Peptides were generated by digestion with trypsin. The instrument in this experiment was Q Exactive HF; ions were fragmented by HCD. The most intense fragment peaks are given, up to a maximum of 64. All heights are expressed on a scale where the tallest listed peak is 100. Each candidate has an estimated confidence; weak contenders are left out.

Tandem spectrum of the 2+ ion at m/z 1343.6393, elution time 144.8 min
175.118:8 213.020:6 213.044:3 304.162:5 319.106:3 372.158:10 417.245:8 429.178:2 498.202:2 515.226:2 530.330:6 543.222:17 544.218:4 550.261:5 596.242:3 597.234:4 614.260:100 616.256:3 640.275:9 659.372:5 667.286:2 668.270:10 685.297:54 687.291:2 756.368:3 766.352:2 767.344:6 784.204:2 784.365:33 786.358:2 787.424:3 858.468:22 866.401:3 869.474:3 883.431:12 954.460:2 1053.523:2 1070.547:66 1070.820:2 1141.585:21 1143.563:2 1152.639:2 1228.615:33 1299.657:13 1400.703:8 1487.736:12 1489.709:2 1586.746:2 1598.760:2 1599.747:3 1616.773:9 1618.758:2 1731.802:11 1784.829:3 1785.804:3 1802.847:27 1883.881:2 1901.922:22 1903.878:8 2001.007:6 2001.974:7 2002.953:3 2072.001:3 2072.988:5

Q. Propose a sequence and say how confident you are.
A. QLMGNAAVVADESTASAPDAQEILER, 90%

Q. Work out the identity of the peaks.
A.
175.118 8 y1
213.020 6 ?
213.044 3 ?
304.162 5 y2
319.106 3 ?
372.158 10 ?
417.245 8 y3
429.178 2 ?
498.202 2 ?
515.226 2 ?
530.330 6 y4
543.222 17 ?
544.218 4 ?
550.261 5 ?
596.242 3 ?
597.234 4 ?
614.260 100 ?
616.256 3 ?
640.275 9 ?
659.372 5 y5
667.286 2 ?
668.270 10 ?
685.297 54 ?
687.291 2 ?
756.368 3 ?
766.352 2 ?
767.344 6 ?
784.204 2 ?
784.365 33 ?
786.358 2 ?
787.424 3 y6
858.468 22 y7
866.401 3 y16^2
869.474 3 ?
883.431 12 ?
954.460 2 ?
1053.523 2 ?
1070.547 66 ?
1070.820 2 ?
1141.585 21 y10
1143.563 2 ?
1152.639 2 ?
1228.615 33 y11
1299.657 13 y12
1400.703 8 y13
1487.736 12 y14
1489.709 2 ?
1586.746 2 ?
1598.760 2 b17-H2O
1599.747 3 b17-NH3
1616.773 9 b17
1618.758 2 ?
1731.802 11 y16
1784.829 3 y17-H2O
1785.804 3 y17-NH3
1802.847 27 y17
1883.881 2 y18-H2O
1901.922 22 y18
1903.878 8 ?
2001.007 6 ?
2001.974 7 ?
2002.953 3 ?
2072.001 3 y20
2072.988 5 y20 M+1

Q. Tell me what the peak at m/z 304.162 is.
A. m/z 304.162, ion y2, the last 2 residues (ER), charge 1+.

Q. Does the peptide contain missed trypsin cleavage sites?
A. No missed cleavages.

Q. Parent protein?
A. Protein phosphatase (CHLRE_06g256300v5, A0A2K3DMB9), residues 172 to 197.